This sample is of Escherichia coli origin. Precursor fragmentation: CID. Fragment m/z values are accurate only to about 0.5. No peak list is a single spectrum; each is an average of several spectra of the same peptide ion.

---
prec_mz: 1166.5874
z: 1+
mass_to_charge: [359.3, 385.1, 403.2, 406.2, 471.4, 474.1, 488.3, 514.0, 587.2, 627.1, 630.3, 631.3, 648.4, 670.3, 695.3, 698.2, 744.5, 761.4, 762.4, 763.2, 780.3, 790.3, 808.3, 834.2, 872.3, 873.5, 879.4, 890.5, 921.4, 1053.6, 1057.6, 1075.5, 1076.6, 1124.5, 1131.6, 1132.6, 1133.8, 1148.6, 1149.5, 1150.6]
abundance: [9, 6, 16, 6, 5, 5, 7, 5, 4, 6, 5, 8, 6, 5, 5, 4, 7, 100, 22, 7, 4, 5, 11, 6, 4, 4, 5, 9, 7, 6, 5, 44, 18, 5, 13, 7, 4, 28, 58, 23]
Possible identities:
#1 LYELC[Carbamidomethyl]EIAR 0.99
Mods: carbamidomethylation on C5; Formula: C51H83N13O16S; Theoretical neutral mass: 1165.5801 Da; Bond coverage: 4 of 8; Protein: Phosphopentomutase (deoB, P0A6K6); Stretches of unproven order: L1-Y2, L4-C5, I7-R9
Ions assigned:
- y3, 359.3
- y4, 488.3
- y6, 761.4
- y6 isotope, 762.4
- b6, 808.3
- y7, 890.5
- parent-H2O, 1148.6
- parent-NH3, 1149.5